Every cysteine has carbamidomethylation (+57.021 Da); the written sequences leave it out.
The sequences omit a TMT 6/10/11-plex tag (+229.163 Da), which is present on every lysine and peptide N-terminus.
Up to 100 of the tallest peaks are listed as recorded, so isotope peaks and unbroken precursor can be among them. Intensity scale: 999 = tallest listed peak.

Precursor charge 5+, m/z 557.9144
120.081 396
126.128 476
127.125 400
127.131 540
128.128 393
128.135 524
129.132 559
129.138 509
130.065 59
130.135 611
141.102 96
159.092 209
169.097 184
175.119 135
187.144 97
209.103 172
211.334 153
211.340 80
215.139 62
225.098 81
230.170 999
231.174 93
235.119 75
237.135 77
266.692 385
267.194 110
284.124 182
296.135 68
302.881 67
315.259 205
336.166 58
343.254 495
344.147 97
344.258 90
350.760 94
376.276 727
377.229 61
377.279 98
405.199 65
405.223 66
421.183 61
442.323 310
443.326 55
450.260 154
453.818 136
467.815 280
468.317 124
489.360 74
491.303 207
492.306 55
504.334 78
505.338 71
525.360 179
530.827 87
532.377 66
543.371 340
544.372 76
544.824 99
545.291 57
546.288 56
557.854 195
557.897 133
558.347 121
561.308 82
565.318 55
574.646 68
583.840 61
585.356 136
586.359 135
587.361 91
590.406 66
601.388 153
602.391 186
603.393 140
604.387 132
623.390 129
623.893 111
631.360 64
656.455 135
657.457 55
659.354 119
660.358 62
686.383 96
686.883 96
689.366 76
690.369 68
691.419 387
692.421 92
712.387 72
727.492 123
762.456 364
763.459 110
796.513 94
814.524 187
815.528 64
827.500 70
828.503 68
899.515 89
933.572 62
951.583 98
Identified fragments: y(1) +K (376.28), y(2) +D (491.30), y(3) +L (604.39), y(4) +S (691.42), y(5) +A (762.46), y(6) +H (899.52), y(6)^2 (450.26), y(9)^2 +PAV (583.84), b(1) +L (343.25), b(2) +V (442.32), b(3) +T (543.37), b(4) +L (656.46), b(5) +A (727.49), b(6) +S (814.52), b(7) +H (951.58), b(8)^2 +H (544.82), b(11)^2 +PAD (686.38), b(3)-H2O (525.36), b(6)-H2O (796.51), b(7)-H2O (933.57), a(1) (315.26), internal PA-CO (141.10), internal PA (169.10), internal TL-CO (187.14), internal HA (209.10), internal TL (215.14), internal SH (225.10), internal HP (235.12), internal VH (237.14), internal PAD (284.12), internal ASH (296.14), internal PAVH (405.22), internal HPAD (421.18), imm F (120.08), intact tag (230.17), reporter ion (126.13), reporter ion (127.13), reporter ion (127.13), reporter ion (128.13), reporter ion (128.14), reporter ion (129.13), reporter ion (129.14), reporter ion (130.14), intact tag M+1 (231.17), b(1) M+1 (344.26), y(1) M+1 (377.28), b(2) M+1 (443.33), y(2) M+1 (492.31), b(3) M+1 (544.37), b(4) M+1 (657.46), b(11)^2 M+1 (686.88), y(4) M+1 (692.42), y(5) M+1 (763.46), b(6) M+1 (815.53)
Proposed sequence: LVTLASHHPADFTPAVHASLDK, almost certain, 99%
Theoretical neutral mass: 2784.5328 Da; Neutral mass: 2784.536 Da; Peptide ends: one end was not made by the enzyme; Residues whose order the peaks leave open: P9-D11, F12-T13, P14-V16

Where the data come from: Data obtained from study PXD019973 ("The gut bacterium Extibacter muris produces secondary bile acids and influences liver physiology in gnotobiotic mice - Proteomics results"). Sampled organism(s): Mus musculus. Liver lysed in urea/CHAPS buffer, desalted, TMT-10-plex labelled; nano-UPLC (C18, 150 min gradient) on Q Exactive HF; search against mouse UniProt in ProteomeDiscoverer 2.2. Sample conditions: material: liver. enzyme=trypsin. Spectrometer: Q Exactive HF.